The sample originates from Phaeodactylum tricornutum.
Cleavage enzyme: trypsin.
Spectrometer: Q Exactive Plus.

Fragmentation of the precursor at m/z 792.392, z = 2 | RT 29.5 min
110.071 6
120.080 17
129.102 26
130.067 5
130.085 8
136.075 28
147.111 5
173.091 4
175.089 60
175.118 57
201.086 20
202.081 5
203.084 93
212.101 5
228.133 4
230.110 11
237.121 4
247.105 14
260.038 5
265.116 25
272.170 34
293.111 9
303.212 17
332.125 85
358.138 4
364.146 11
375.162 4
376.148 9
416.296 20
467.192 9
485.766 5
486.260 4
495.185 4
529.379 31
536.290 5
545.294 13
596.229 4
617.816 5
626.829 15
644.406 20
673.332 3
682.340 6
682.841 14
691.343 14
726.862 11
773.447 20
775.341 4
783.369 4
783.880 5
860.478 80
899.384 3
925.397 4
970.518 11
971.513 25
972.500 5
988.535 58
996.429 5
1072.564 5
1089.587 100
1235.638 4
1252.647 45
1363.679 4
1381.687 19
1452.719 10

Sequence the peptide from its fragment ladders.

The 2+ precursor ion, m/z 792.392, has neutral mass 1582.769 Da.

From the C-terminus, the y series, with water plus one proton (19.018) as its origin:
y1 175.118: +156.100 = R
y2 303.212: +128.094 = K
y3 416.296: +113.084 = L/I
y4 529.379: +113.083 = L/I
y5 644.406: +115.027 = D
y6 773.447: +129.041 = E
y7 860.478: +87.031 = S
y8 988.535: +128.057 = Q
y9 1089.587: +101.052 = T
y10 1252.647: +163.060 = Y
y11 1381.687: +129.040 = E
y12 1452.719: +71.032 = A
MH+ minus the last y ion: 131.06 = M

b series | from N-terminus | start H+ (1.007):
b2 203.084: +202.077 = possibly A + M, or D + S, or T + T
b3 332.125: +129.041 = E
b4 495.185: +163.060 = Y
b5 596.229: +101.044 = T

The peptide assignment is MAEYTQSEDIIKR, for which the calculated mass is 1582.766 Da. Telling L from I takes more than these masses.

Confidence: 0.99
Peak labels:
m/z 175.12: y1
m/z 303.21: y2
m/z 416.30: y3
m/z 529.38: y4
m/z 644.41: y5
m/z 773.45: y6
m/z 860.48: y7
m/z 988.54: y8
m/z 1089.59: y9
m/z 545.29: y9²⁺
m/z 1252.65: y10
m/z 626.83: y10²⁺
m/z 1381.69: y11
m/z 691.34: y11²⁺
m/z 1452.72: y12
m/z 726.86: y12²⁺
m/z 203.08: b2
m/z 332.13: b3
m/z 495.19: b4
m/z 596.23: b5
m/z 970.52: y8-H2O
m/z 971.51: y8-NH3
m/z 485.77: y8-H2O²⁺
m/z 486.26: y8-NH3²⁺
m/z 1072.56: y9-NH3
m/z 536.29: y9-H2O²⁺
m/z 617.82: y10-H2O²⁺
m/z 1363.68: y11-H2O
m/z 682.34: y11-H2O²⁺
m/z 175.09: a2
m/z 467.19: a4
m/z 173.09: AE-CO internal
m/z 201.09: AE internal
m/z 212.10: TQ-H2O internal
m/z 230.11: TQ internal
m/z 237.12: YT-CO internal
m/z 247.11: YT-H2O internal
m/z 265.12: YT internal
m/z 293.11: EY internal
m/z 364.15: AEY internal
m/z 136.08: imm(Y)